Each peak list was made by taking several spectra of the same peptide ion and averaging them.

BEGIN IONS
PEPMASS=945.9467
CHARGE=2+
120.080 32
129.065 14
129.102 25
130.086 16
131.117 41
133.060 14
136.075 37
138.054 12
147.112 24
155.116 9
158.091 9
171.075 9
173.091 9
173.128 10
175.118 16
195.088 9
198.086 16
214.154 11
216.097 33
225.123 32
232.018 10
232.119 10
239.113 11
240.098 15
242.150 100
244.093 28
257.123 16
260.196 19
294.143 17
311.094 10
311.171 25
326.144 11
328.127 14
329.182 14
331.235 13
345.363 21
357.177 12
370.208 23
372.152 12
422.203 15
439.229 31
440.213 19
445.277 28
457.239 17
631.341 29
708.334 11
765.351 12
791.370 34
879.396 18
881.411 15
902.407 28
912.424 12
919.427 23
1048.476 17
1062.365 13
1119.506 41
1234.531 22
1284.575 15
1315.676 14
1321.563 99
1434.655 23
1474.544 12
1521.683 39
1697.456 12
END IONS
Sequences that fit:
1. LQQSISDAEQC[+57.0215]GENALK - 99%
Mods: carbamidomethylation on C11
Molecular formula: C76H127N23O31S
Matched intensity: 63%
Fragment annotation: 147.112 (y1 +K) | 260.196 (y2 +L) | 331.235 (y3 +A) | 445.277 (y4 +N) | 631.341 (y6 +GE) | 791.370 (y7 +C[+57.0215]) | 919.427 (y8 +Q) | 1048.476 (y9 +E) | 1119.506 (y10 +A) | 1234.531 (y11 +D) | 1321.563 (y12 +S) | 1434.655 (y13 +I) | 1521.683 (y14 +S) | 242.150 (b2 +LQ) | 370.208 (b3 +Q) | 457.239 (b4 +S) | 129.102 (y1-H2O) | 130.086 (y1-NH3) | 902.407 (y8-NH3) | 225.123 (b2-NH3) | 439.229 (b4-H2O) | 440.213 (b4-NH3) | 214.154 (a2) | 198.086 (internal QS-H2O) | 216.097 (internal QS) | 244.093 (internal EN) | 257.123 (internal QQ) | 311.171 (internal QSI-H2O) | 329.182 (internal QSI) | 372.152 (internal GENA)

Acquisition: Derived from Homo sapiens. Acquired with HCD fragmentation.